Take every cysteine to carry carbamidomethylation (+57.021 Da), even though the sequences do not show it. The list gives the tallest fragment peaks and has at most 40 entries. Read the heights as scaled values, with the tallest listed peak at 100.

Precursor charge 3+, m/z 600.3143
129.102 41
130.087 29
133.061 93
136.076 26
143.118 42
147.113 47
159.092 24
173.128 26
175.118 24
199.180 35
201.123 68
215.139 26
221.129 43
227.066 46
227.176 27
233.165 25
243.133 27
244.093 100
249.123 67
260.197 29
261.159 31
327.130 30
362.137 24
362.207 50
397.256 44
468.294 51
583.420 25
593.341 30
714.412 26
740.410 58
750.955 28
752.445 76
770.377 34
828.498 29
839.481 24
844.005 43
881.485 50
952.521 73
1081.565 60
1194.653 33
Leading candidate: DQTFLLEAEGNIAHIK (near certain)
Modifications: none | Elemental formula: C80H127N21O26 | Precursor error: -2.8 ppm | Backbone bonds with an ion: 10 of 15 | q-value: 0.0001 | Organism: Psylliodes chrysocephalus
Identified fragments:
129.102 → y1-H2O
130.087 → y1-NH3
147.113 → y1
199.180 → int(LL-CO)
215.139 → int(LE-CO)
221.129 → int(TF-CO)
227.066 → b2-NH3
227.176 → int(LL)
233.165 → int(FL-CO)
243.133 → int(LE)
244.093 → b2
249.123 → int(TF)
260.197 → y2
261.159 → int(FL)
327.130 → b3-H2O
362.207 → int(TFL)
397.256 → y3
468.294 → y4
752.445 → y7
770.377 → b14++
881.485 → y8
952.521 → y9
1081.565 → y10
1194.653 → y11

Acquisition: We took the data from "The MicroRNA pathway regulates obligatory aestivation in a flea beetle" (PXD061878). organism=Psylliodes chrysocephalus. Proteins were proteolysed with trypsin. Instrument used: Q Exactive. Fragmentation used: HCD.